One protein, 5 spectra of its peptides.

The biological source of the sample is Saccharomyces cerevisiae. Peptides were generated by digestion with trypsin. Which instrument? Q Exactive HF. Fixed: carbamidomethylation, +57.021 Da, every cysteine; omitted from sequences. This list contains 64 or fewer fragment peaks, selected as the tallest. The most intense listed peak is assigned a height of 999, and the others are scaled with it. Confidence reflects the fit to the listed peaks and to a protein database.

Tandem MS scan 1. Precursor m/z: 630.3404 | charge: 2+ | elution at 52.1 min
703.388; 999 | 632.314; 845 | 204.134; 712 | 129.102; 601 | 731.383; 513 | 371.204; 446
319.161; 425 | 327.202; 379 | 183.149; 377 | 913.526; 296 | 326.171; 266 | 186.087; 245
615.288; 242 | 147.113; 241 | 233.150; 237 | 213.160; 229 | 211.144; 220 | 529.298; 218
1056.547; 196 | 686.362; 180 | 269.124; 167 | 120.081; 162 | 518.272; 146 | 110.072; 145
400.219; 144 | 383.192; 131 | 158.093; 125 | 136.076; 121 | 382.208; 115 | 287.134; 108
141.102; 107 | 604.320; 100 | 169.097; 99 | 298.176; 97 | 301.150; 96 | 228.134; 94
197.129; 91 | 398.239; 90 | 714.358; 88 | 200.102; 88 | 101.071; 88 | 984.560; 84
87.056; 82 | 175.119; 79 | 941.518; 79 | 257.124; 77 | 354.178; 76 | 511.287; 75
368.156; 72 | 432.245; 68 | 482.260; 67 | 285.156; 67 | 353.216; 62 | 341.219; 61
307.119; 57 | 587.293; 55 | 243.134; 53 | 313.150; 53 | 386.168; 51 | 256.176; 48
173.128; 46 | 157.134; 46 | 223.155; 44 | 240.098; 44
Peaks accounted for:
147.113,y1 +K
204.134,y2 +G
319.161,y3 +D
432.245,y4 +L
529.298,y5 +P
256.176,b2 +RV
371.204,b3 +D
518.272,b4 +F
632.314,b5 +N
731.383,b6 +V
941.518,b8 +PL
1056.547,b9 +D
129.102,y1-H2O
301.150,y3-H2O
511.287,y5-H2O
354.178,b3-NH3
615.288,b5-NH3
714.358,b6-NH3
604.320,a5
703.388,a6
913.526,a8
326.171,internal-PLD
383.192,internal-PLDG
87.056,immonium N
120.081,immonium F
Peptide: RVDFNVPLDGK
Match confidence: 99%

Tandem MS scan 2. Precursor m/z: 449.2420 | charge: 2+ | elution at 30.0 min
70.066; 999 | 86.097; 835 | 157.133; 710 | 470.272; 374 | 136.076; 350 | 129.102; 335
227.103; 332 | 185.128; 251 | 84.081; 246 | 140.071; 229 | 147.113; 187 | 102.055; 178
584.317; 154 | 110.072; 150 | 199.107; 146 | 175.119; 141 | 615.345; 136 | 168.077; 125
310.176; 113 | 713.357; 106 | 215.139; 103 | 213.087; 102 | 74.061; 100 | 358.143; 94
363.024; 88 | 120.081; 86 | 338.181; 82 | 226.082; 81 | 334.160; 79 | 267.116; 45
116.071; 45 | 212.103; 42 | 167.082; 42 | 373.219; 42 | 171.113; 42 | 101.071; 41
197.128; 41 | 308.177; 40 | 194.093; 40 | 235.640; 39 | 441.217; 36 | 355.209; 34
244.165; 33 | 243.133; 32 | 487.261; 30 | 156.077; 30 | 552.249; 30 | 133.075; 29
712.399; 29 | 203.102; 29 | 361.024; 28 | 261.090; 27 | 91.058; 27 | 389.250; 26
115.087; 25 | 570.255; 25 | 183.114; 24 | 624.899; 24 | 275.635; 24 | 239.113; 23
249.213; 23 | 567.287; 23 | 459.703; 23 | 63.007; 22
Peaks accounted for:
116.071,y1 +P
373.219,y3 +TR
470.272,y4 +P
235.640,y4++
584.317,y5 +N
713.357,y6 +E
185.128,b2 +AL
355.209,y3-H2O
567.287,y5-NH3
157.133,a2
171.113,internal-PT-CO
199.107,internal-PT
212.103,internal-NP
215.139,internal-LE-CO
243.133,internal-LE
70.066,immonium P
74.061,immonium T
86.097,immonium L/I
102.055,immonium E
Peptide: ALENPTRP
Match confidence: 98%

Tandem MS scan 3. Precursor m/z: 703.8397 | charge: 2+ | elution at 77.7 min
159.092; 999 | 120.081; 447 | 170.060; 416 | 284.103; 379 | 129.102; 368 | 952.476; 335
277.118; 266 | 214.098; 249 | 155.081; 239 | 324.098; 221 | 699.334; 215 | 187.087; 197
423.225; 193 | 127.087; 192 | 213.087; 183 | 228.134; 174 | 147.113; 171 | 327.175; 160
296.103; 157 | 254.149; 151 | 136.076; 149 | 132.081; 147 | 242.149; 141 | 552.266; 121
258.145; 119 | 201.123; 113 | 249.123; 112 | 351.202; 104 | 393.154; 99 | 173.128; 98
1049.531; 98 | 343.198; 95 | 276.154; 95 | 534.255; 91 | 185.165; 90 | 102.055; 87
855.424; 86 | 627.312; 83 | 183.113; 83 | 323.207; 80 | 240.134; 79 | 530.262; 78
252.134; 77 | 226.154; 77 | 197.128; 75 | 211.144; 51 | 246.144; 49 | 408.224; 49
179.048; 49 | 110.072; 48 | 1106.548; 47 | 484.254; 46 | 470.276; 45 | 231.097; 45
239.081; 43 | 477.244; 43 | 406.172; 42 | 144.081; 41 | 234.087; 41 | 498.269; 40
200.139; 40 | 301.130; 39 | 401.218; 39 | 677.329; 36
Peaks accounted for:
147.113,y1 +K
276.154,y2 +E
423.225,y3 +F
699.334,y5 +FE
952.476,y8 +PGV
1049.531,y9 +P
1106.548,y10 +G
301.130,b2 +WN
855.424,b8
129.102,y1-H2O
258.145,y2-H2O
534.255,y4-H2O
284.103,b2-NH3
252.134,internal-GPP
254.149,internal-PGV
351.202,internal-PPGV
401.218,internal-PGVF
498.269,internal-PPGVF
530.262,internal-PGVFE
627.312,internal-PPGVFE
677.329,internal-PGVFEF
102.055,immonium E
120.081,immonium F
159.092,immonium W
Peptide: WNGPPGVFEFEK
Match confidence: 99%

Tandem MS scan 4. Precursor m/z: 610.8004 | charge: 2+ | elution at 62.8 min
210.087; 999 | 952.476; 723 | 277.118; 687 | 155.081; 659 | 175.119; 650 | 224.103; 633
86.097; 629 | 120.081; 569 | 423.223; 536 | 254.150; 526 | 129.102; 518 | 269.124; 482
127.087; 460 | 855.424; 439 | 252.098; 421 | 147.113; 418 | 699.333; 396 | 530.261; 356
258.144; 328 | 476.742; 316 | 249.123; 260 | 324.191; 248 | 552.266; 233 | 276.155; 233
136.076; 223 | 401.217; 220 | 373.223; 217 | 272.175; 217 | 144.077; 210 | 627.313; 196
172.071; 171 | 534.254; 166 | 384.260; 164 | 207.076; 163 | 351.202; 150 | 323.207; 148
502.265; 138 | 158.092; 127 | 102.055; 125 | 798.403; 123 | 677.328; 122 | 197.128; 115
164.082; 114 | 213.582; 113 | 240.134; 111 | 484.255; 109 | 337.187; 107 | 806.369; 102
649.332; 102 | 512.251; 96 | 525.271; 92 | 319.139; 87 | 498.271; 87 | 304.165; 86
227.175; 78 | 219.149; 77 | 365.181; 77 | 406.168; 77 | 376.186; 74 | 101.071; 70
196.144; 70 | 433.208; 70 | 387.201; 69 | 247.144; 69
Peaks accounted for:
147.113,y1 +K
276.155,y2 +E
423.223,y3 +F
552.266,y4 +E
699.333,y5 +F
798.403,y6 +V
855.424,y7 +G
952.476,y8 +P
476.742,y8++
525.271,y9++ +P
172.071,b2 +NG
269.124,b3 +P
129.102,y1-H2O
258.144,y2-H2O
534.254,y4-H2O
252.098,b3-NH3
406.168,b5-NH3
144.077,a2
254.150,internal-PGV
304.165,internal-GVF
351.202,internal-PPGV
376.186,internal-VFE
401.217,internal-PGVF
433.208,internal-GVFE
498.271,internal-PPGVF
530.261,internal-PGVFE
627.313,internal-PPGVFE
677.328,internal-PGVFEF
102.055,immonium E
120.081,immonium F
Peptide: NGPPGVFEFEK
Match confidence: 99%

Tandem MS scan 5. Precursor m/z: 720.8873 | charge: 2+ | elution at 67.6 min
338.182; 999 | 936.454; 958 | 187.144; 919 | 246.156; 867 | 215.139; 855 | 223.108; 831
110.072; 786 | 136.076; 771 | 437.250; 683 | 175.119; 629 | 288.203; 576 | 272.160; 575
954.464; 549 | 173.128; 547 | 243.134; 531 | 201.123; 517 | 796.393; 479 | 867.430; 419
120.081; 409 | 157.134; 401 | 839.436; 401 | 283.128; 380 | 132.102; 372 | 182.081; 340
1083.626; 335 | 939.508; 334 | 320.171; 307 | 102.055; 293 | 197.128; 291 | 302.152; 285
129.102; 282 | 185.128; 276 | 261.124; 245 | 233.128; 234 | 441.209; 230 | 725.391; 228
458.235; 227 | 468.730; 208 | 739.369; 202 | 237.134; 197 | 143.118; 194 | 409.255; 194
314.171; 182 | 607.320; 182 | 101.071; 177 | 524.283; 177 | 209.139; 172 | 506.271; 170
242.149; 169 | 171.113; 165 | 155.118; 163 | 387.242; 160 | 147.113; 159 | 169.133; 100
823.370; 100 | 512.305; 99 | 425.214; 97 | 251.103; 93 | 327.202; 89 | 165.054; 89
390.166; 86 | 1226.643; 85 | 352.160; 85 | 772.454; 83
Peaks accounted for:
132.102,y1 +L
201.123,b2 +IS
338.182,b3 +H
437.250,b4 +V
524.283,b5 +S
739.369,b8 +TGG
796.393,b9 +G
867.430,b10 +A
954.464,b11 +S
320.171,b3-H2O
506.271,b5-H2O
607.320,b6-H2O
425.214,b10-H2O++
936.454,b11-H2O
468.730,b11-H2O++
173.128,a2
409.255,a4
839.436,a10
272.160,internal-ASL
102.055,immonium E
110.072,immonium H
Peptide: ISHVSTGGGASLELL
Match confidence: 98%

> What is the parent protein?
Phosphoglycerate kinase (PGK1, P00560).

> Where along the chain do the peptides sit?
RVDFNVPLDGK (22-32), ALENPTRP (198-205), WNGPPGVFEFEK (334-345), NGPPGVFEFEK (335-345), ISHVSTGGGASLELL (387-401).

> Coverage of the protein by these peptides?
The protein has 416 residues and they cover 46 of them (11%).